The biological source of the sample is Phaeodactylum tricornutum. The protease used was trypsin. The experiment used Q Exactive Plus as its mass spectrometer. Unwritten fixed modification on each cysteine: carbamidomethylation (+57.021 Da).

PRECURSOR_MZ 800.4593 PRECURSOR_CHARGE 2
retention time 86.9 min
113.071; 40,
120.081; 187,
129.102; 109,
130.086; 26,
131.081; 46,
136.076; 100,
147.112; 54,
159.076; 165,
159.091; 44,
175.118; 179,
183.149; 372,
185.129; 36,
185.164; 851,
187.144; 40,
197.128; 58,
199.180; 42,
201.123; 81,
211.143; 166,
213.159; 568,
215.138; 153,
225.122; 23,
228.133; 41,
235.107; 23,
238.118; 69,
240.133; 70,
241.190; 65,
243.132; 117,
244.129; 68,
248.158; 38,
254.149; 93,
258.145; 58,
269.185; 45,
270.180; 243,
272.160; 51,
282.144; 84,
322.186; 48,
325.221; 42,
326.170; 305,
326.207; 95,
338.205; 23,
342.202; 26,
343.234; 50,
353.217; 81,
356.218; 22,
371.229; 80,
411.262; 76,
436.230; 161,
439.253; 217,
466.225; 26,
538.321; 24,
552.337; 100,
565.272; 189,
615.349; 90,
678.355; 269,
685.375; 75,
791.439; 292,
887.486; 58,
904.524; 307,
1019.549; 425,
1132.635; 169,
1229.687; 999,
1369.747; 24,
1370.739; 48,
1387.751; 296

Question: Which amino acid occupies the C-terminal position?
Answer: It is arginine (R).

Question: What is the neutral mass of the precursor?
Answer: 1598.904 Da [(m/z − 1.00728) × 2].

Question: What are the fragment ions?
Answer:
y10: 1229.69
a2: 185.16
b2: 213.16
y8: 1019.55
int PI-CO: 183.15
y7: 904.52
int PID: 326.17
y12: 1387.75
y6: 791.44
y5: 678.36
b3: 270.18
int PIDL: 439.25
y4: 565.27
immonium F: 120.08
y1: 175.12
y9: 1132.64
int PI: 211.14
int GT: 159.08
y3: 436.23
int IE-CO: 215.14
int IE: 243.13
int PIDLL: 552.34
y10++: 615.35
b4-H2O: 353.22
b4: 371.23
y12-H2O++: 685.38
int VGT-H2O: 240.13
int VGT: 258.15
a4: 343.23
y2: 322.19
y12-NH3: 1370.74
int GT-CO: 131.08
int IDL: 342.20
y12-H2O: 1369.75
int LIE-H2O: 338.21
int IE-H2O: 225.12
int LIE: 356.22

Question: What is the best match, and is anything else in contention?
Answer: LVGTPIDLLIENFR [near certain]